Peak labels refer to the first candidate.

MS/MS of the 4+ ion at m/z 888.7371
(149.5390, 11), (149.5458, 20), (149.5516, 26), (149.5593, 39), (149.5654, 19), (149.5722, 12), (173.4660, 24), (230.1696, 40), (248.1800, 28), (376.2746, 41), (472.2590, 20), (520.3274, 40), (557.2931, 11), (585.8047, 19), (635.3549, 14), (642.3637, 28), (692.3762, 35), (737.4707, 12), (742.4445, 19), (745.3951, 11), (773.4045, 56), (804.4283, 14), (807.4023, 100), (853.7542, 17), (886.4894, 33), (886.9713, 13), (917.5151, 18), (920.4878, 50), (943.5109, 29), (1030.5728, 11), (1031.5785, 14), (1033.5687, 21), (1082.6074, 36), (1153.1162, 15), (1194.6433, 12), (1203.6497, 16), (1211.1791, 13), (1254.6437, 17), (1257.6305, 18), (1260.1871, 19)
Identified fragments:
  376.2746 y1 +K[TMT6plex]
  520.3274 y3 +GS
  635.3549 y4 +D
  692.3762 y5 +G
  807.4023 y6 +N[Deamidated]
  920.4878 y7 +L
  1033.5687 y8 +I
  1082.6074 y16++
  1211.1791 y19++ +GSI
  642.3637 b4
  773.4045 b5 +M
  886.4894 b6 +L
  943.5109 b7 +G
  1153.1162 b18++
  1203.6497 b19++ +T
  1260.1871 b20++ +I
  1257.6305 b11-H2O
  1194.6433 b19-H2O++
  230.1696 intact tag
Top hit: [TMT6plex]-VTPDMLGSTGSITITK[TMT6plex]EDTIILN[Deamidated]GDGSK[TMT6plex]
Conf.: firm
Mods: a TMT 6/10/11-plex tag on the N-terminus, a TMT 6/10/11-plex tag on K16, deamidation on N23 and a TMT 6/10/11-plex tag on K28; Molecular formula: C145[13C]12H266N33[15N]3O53S; Precursor mass error: -1.9 ppm; Matched intensity: 62%; Backbone bonds with an ion: 15 of 27; Taxon: Chaetomium thermophilum; Neutral mass: 3550.919 Da; Residues the ladder does not order: V1-D4, S8-T9, G10-I12, T13-D18, G26-S27

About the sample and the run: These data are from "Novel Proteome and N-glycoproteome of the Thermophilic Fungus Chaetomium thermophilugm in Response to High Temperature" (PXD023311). Sample source (organism): Thermochaetoides thermophila. Sample conditions: strain: CGMCC 3.17990; material: mycelium; medium: CCM medium; time: 3 days growth; temperature: 30, 50 and 55 °C mixed in one TMT set; fraction: 2. Digestion of the proteins employed trypsin. The fragmentation method was HCD, and the measurements were made on Q Exactive Plus.